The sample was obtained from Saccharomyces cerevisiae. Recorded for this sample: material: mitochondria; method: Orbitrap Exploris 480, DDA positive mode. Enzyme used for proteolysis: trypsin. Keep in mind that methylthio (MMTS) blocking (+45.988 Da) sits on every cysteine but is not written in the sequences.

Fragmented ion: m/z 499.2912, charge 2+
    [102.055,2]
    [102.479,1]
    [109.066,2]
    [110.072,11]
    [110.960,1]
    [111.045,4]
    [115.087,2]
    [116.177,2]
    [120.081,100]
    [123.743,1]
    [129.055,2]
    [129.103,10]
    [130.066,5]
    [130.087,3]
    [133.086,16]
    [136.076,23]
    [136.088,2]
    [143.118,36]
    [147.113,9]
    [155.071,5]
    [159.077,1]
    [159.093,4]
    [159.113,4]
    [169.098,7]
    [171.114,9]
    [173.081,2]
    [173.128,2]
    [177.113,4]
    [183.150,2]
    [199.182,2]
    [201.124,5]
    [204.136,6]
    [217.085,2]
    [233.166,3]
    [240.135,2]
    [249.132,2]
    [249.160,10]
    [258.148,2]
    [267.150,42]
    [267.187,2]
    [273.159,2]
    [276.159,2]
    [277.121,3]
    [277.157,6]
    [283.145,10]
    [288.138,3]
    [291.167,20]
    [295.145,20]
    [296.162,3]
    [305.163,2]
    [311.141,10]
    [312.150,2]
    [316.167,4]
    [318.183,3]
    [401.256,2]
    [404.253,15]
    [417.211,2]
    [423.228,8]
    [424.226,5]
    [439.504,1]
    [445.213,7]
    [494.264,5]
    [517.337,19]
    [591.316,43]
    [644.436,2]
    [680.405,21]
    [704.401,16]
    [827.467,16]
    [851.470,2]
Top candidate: GLFYIISGK
Conf.: almost certain
Chemical formula: C49H76N10O12
Monoisotopic mass: 996.5644 Da
Precursor mass error: +3.4 ppm
Intensity explained: 57%
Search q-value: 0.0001
Protein: Lysophospholipase NTE1 (NTE1, Q04958)
Residues: 839-847
Precursor neutral mass: 996.568 Da
Order taken from the database: G1-L2
Assigned peaks:
120.081: imm(F)
129.103: y1-18
130.087: y1-17
136.076: imm(Y)
143.118: a2
147.113: y1
171.114: b2
173.128: internal IS-28
201.124: internal IS
204.136: y2
240.135: internal ISG-18
249.160: internal YI-28
258.148: internal ISG
273.159: y3-18
277.157: internal YI
283.145: internal FY-28
291.167: y3
311.141: internal FY
318.183: b3
404.253: y4
424.226: internal LFY
517.337: y5
680.405: y6
827.467: y7
851.470: b8
Likely interfering peptide: FFIPAFEK (2+), giving y2 276.159, b2 295.145, y3 423.228, y4 494.264, y5 591.316, y6 704.401